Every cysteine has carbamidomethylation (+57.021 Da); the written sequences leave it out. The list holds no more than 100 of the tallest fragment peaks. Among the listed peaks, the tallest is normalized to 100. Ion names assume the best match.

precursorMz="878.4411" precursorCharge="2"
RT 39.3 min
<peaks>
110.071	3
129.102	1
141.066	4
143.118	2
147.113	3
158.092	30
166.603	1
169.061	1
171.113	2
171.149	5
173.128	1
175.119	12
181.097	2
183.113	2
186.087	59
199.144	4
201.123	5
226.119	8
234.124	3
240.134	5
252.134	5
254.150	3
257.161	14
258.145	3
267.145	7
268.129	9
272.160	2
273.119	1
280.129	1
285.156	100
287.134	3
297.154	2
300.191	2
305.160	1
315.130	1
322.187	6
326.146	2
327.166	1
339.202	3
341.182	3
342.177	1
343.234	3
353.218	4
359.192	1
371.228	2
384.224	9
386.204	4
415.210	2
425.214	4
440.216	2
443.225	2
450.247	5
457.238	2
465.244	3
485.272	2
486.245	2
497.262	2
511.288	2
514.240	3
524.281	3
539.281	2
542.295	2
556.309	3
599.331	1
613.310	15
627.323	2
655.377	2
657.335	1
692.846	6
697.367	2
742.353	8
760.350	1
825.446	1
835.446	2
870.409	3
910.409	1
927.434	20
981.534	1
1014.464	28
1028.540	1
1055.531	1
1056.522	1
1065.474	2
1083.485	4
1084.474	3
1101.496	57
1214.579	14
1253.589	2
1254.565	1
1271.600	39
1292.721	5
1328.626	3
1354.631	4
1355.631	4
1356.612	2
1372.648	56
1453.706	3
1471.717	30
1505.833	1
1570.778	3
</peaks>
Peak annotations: 143.12 -> internal-AV-CO, 158.09 -> a2, 169.06 -> b2-NH3, 171.11 -> internal-AV, 171.15 -> internal-VV-CO, 173.13 -> internal-VT-CO, 175.12 -> y1, 183.11 -> internal-VT-H2O, 186.09 -> b2, 199.14 -> internal-VV, 201.12 -> internal-VT, 240.13 -> internal-VTG-H2O, 254.15 -> internal-TGL-H2O, 257.16 -> a3, 258.15 -> internal-VTG, 267.15 -> b3-H2O, 268.13 -> b3-NH3, 272.16 -> internal-TGL, 273.12 -> internal-SGQ, 285.16 -> b3, 300.19 -> internal-VVT, 305.16 -> y2-NH3, 315.13 -> internal-GQE, 322.19 -> y2, 359.19 -> internal-TGLS, 371.23 -> internal-AVVT, 384.22 -> b4, 450.25 -> y3, 485.27 -> b5, 524.28 -> b6-H2O, 542.30 -> b6, 613.31 -> y4, 655.38 -> b7, 742.35 -> y5, 870.41 -> y6, 910.41 -> y7-NH3, 927.43 -> y7, 1014.46 -> y8, 1083.49 -> y9-H2O, 1084.47 -> y9-NH3, 1101.50 -> y9, 1214.58 -> y10, 1253.59 -> y11-H2O, 1254.57 -> y11-NH3, 1271.60 -> y11, 1354.63 -> y12-H2O, 1355.63 -> y12-NH3, 1372.65 -> y12, 1453.71 -> y13-H2O, 1471.72 -> y13, 1570.78 -> y14
Best match: NAVVTGLSSGQEYQFR [high]
Molecular formula: C76H118N22O26
Theoretical neutral mass: 1754.8588 Da
Share of listed intensity explained: 83%
Backbone bonds with an ion: 14 of 15
From protein: Titin (TTN, Q8WZ42)
Observed mass: 1754.868 Da

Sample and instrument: Sample from Homo sapiens. Recorded for this sample: clinical group: histologically normal; time: adult; material: heart; extract: basic reversed-phase peptide fractionation; method: basic reversed-phase fractionation, LTQ Orbitrap Velos; fraction: 08. Fragmentation = HCD.